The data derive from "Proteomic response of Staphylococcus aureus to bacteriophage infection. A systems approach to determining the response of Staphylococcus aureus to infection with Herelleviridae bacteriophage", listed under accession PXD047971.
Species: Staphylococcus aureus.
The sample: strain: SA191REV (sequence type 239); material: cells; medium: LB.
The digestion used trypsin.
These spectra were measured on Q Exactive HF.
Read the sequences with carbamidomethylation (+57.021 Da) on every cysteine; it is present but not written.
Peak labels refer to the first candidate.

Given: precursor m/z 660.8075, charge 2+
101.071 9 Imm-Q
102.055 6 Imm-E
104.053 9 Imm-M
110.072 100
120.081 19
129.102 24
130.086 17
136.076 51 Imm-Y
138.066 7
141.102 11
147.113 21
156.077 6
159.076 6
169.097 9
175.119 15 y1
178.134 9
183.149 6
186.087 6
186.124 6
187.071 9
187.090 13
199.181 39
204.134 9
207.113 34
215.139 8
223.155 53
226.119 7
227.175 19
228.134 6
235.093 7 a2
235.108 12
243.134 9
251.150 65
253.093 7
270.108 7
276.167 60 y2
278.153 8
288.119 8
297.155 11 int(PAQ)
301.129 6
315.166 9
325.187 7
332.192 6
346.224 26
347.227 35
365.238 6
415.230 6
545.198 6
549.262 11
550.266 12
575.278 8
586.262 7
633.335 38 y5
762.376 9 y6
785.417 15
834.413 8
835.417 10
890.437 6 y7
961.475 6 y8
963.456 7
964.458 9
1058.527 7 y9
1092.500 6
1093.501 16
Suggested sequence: MMPAQEPPYTR
Conf.: 99%
Alternative assignments: nothing close
Modified residues: none; Calculated monoisotopic mass: 1319.6002 Da; Precursor mass error: +0.2 ppm; Explained intensity: 23%; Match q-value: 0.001; Observed mass: 1319.600 Da; Order taken from the database: P7-Y9
Looks chimeric with: AYVDHPQTHFPLNEQGK (3+, m/z 660.99): y1 147.113, y2 204.134, b2 235.108, y3 332.192, y5 575.278, b5 586.262, y7 785.417